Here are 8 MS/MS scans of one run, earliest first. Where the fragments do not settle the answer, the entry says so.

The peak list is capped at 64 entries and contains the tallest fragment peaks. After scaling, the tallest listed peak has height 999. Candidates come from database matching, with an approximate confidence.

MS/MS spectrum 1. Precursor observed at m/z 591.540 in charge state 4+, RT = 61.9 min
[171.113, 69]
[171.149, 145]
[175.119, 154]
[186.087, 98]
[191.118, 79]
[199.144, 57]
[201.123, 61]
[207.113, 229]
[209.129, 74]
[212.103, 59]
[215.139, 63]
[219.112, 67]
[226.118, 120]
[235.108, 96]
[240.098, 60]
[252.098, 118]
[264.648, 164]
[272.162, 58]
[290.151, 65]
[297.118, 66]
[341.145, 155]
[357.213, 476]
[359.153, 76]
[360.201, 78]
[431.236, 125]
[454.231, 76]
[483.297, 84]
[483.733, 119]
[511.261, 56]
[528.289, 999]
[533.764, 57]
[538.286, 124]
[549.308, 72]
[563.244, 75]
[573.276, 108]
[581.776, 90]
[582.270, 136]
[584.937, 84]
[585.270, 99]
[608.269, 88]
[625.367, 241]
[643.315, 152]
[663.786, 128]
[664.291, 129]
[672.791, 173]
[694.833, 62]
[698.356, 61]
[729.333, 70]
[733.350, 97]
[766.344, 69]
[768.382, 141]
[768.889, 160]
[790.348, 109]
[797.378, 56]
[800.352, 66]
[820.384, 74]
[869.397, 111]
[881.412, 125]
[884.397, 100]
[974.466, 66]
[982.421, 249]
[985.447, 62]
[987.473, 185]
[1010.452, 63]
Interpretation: AAGSKPIPTNKDTYQM[+15.9949]DPANAR with an M+1 precursor (confidence 90%)
Elemental formula: C99H160N30O35S
Peaks accounted for:
  175.119 y1
  264.648 y5²⁺
  360.201 y3
  431.236 y4
  511.261 y5-NH3
  528.289 y5
  625.367 b7
  643.315 y6
  790.348 y7
  869.397 y15²⁺
  974.466 y17²⁺

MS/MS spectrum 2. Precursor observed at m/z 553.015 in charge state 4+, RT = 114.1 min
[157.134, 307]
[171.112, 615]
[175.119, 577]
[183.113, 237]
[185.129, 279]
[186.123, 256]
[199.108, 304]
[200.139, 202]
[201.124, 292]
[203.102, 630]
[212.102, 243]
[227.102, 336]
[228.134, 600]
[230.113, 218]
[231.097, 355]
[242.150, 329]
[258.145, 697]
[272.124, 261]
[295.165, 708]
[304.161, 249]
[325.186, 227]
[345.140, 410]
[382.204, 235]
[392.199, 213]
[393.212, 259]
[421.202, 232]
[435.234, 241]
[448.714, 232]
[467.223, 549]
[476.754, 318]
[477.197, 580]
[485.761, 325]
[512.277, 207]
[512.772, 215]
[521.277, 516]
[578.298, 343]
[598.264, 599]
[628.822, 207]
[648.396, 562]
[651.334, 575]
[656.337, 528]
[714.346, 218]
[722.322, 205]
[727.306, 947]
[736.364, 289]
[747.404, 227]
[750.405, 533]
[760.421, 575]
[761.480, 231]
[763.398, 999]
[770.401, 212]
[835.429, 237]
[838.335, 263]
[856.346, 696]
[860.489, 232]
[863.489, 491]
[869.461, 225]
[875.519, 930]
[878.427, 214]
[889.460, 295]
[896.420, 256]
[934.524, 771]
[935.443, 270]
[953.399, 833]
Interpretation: [+57.0215]-KGHYLNVTANTPEEMYER (confidence 30%); alternatively K[+57.0215]GHYLNVTANTPEEMYER (confidence 30%); alternatively KGH[+57.0215]YLNVTANTPEEMYER (confidence 10%)
The peaks do not settle the modification site.
Peaks accounted for (best match):
  175.119 y1
  186.123 b1
  304.161 y2
  435.234 b7²⁺
  467.223 y3
  476.754 b8-H2O²⁺
  485.761 b8²⁺
  512.277 b9-H2O²⁺
  521.277 b9²⁺
  578.298 b10²⁺
  598.264 y4
  628.822 b11²⁺
  727.306 y5
  770.401 b6
  838.335 y6-H2O
  856.346 y6
  869.461 b7
  953.399 y7

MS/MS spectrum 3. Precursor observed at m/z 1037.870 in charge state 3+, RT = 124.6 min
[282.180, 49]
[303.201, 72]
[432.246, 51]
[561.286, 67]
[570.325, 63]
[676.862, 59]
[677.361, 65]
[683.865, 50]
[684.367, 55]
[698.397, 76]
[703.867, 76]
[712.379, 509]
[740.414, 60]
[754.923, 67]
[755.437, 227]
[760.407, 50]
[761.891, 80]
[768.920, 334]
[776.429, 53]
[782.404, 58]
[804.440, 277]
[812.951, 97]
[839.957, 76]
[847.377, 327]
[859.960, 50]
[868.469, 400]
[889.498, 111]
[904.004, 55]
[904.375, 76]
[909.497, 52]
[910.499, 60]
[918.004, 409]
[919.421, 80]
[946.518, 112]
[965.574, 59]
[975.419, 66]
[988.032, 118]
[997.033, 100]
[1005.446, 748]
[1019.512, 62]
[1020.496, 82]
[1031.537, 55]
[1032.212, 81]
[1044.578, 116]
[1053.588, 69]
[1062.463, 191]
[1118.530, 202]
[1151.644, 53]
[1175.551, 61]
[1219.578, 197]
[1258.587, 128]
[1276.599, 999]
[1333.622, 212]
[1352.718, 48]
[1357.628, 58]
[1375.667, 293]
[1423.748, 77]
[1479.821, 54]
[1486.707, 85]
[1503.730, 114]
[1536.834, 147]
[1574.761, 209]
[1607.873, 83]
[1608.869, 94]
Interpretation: none found

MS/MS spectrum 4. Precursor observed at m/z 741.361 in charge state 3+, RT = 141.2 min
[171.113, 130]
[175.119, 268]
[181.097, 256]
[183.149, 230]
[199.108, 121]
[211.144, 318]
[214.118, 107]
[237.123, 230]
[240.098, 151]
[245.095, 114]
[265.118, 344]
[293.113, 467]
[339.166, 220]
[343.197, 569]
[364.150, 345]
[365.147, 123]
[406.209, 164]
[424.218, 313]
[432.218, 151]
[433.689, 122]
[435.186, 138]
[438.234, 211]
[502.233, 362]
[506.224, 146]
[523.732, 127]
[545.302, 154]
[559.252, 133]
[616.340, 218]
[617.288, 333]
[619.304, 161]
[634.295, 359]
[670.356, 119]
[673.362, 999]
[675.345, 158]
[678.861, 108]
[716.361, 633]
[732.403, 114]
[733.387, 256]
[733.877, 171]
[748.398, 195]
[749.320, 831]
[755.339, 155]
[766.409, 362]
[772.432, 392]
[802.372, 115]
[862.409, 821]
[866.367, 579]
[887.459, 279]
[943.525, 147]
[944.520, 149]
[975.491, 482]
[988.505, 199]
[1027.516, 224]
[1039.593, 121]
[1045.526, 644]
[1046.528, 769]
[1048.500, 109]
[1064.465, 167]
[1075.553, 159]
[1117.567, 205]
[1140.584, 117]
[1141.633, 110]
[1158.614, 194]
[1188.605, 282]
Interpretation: M[+31.9898]PSAVGYQPTLGTDVGALQER (confidence 70%)
Peaks accounted for:
  175.119 y1
  432.218 y3
  545.302 y4
  616.340 y5
  670.356 y13-NH3²⁺
  673.362 y6
  678.861 y13²⁺
  733.877 y14-H2O²⁺
  772.432 y7
  866.367 b8
  887.459 y8
  988.505 y9
  1027.516 y10-H2O
  1045.526 y10
  1046.528 y10 isotope
  1064.465 b10
  1140.584 y11-H2O
  1158.614 y11

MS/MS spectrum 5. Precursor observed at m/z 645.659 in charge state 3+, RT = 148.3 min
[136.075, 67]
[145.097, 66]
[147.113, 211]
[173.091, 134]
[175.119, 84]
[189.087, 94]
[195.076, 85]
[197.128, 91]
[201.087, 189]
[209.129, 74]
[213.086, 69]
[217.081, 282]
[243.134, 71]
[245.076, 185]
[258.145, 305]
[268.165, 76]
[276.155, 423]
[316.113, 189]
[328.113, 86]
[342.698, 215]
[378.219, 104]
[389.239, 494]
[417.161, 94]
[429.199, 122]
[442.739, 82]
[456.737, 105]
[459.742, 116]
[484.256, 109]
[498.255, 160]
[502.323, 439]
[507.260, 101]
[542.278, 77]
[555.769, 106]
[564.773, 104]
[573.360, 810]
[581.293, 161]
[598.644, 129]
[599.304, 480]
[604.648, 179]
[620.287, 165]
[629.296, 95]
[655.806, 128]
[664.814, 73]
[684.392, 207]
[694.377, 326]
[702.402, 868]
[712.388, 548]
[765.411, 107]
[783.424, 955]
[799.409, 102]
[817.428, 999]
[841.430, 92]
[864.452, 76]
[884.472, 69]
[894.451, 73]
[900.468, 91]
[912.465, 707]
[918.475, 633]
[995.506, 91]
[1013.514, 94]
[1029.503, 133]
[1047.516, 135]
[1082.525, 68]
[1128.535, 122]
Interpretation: not identified

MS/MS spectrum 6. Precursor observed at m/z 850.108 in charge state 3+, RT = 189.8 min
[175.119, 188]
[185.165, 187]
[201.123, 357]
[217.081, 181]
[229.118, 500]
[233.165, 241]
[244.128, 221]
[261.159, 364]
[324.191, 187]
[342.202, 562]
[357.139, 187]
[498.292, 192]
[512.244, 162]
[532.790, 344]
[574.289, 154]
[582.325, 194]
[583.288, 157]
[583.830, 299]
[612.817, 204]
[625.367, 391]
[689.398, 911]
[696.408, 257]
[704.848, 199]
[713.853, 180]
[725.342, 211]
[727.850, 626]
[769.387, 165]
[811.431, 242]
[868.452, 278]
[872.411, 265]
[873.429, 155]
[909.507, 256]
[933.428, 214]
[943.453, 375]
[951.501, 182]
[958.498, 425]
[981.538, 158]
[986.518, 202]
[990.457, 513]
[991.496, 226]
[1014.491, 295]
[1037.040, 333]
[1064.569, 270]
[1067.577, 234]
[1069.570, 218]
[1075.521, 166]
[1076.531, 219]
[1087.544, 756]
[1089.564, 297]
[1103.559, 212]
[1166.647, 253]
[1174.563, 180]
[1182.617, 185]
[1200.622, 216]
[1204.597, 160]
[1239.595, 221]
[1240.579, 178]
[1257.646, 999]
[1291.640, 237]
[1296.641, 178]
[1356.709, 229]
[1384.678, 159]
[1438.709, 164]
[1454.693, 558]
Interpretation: TDSAVTAGVREDQIIWDPGLGFAK with an M+2 precursor (confidence 55%)
Peaks accounted for:
  201.123 y2-NH3
  217.081 b2
  357.139 b4-H2O
  689.398 y7
  713.853 b14-NH3²⁺
  958.498 b10
  986.518 y18²⁺
  1037.040 y19²⁺
  1087.544 b11

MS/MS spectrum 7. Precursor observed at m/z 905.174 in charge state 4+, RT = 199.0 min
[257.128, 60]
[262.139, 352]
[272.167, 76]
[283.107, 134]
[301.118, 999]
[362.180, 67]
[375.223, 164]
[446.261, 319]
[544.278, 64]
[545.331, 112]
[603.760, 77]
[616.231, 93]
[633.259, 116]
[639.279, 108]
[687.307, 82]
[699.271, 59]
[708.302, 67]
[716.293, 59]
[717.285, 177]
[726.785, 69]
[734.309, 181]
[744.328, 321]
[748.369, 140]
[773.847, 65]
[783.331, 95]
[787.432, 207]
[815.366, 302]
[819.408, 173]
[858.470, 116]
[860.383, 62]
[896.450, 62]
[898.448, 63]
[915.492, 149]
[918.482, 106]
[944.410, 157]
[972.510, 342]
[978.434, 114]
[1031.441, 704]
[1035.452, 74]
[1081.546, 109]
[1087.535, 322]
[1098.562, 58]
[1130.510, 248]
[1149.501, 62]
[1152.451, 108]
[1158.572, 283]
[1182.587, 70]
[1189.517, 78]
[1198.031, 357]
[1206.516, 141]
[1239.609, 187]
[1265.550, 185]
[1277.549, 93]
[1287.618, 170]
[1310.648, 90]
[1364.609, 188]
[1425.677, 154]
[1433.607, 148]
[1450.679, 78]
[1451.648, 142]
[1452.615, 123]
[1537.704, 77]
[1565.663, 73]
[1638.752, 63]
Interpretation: AGNFGGETPFGGGGASSLATLETSYEADGGANQVAIDK with an M+1 precursor (confidence 99%)
Elemental formula: C154H234N42O59
Peaks accounted for:
  262.139 y2
  375.223 y3
  446.261 y4
  544.278 y11²⁺
  545.331 y5
  616.231 b7-NH3
  633.259 b7
  716.293 b8-H2O
  717.285 b8-NH3
  734.309 b8
  787.432 y7
  858.470 y8
  898.448 y9-NH3
  915.492 y9
  972.510 y10
  978.434 b10
  1035.452 b11
  1087.535 y11
  1149.501 b13
  1158.572 y12
  1206.516 b14
  1277.549 b15
  1287.618 y13
  1433.607 b17-H2O
  1450.679 y14
  1537.704 y15
  1638.752 y16

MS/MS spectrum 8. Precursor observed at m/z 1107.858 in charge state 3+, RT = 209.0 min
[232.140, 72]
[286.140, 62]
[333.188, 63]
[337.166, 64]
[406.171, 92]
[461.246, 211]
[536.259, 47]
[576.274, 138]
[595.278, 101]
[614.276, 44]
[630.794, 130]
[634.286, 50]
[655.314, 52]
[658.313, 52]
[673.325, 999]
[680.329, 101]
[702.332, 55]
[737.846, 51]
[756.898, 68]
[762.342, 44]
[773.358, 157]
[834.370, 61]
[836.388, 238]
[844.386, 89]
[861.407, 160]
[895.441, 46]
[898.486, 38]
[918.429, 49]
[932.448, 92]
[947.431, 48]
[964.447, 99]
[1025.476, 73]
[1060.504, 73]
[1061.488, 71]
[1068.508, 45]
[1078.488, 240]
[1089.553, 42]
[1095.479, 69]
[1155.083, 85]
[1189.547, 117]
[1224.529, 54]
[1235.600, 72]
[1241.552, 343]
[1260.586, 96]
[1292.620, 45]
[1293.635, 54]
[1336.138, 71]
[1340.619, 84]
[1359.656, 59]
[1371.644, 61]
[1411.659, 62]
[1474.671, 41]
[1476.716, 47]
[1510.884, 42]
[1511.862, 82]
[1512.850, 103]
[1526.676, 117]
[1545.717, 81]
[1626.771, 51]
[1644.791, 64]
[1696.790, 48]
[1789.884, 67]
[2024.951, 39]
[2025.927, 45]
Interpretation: EITSM[+15.9949]ASDC[+57.0215]PIDVLYFADSTGSLKPDDISR with an M+2 precursor (confidence 60%)
Peaks accounted for:
  702.332 y6
  1155.083 y21²⁺
  1292.620 y23²⁺
  1336.138 y24²⁺
  1371.644 y25²⁺

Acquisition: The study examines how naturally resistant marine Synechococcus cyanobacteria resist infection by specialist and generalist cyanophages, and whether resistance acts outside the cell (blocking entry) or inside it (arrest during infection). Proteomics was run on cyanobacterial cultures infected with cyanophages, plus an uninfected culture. Sample details: organism: Synechococcus; treatment: cyanophage infection. The peptides result from digestion with trypsin. The measurements used Q Exactive as the mass spectrometer and HCD for fragmentation.